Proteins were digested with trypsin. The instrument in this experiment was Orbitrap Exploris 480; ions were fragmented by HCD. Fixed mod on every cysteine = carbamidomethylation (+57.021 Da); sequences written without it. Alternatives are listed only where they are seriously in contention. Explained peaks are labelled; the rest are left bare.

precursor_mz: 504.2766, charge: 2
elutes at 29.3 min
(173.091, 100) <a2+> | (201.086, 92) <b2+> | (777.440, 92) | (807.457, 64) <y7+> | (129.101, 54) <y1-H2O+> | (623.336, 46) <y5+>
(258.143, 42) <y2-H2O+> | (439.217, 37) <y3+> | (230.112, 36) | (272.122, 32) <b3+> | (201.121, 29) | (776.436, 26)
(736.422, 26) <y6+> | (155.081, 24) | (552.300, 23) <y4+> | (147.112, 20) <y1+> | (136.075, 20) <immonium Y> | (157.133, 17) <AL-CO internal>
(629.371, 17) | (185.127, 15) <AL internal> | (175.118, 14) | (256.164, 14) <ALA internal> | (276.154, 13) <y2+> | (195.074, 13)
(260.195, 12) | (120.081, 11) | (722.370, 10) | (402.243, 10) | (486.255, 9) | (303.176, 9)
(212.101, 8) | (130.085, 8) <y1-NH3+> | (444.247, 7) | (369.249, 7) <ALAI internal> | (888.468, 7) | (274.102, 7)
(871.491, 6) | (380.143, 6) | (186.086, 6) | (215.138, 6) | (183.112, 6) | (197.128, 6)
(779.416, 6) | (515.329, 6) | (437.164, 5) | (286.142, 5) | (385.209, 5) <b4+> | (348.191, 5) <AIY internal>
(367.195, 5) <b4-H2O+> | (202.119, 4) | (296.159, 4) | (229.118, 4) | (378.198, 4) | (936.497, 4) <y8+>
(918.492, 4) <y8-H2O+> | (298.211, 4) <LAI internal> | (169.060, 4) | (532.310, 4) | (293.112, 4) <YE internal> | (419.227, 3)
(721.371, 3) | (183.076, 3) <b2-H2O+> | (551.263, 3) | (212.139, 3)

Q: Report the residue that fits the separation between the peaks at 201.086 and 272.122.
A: gap=71.036; residue=alanine (A); residue mass=71.037

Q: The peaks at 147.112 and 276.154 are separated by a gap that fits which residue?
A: The spacing of 129.042 matches glutamate (E), whose residue mass is 129.043.

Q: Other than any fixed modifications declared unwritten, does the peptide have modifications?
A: Nope.

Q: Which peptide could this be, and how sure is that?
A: AEALAIYEK (high)

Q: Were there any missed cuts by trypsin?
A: Missed cleavages: none.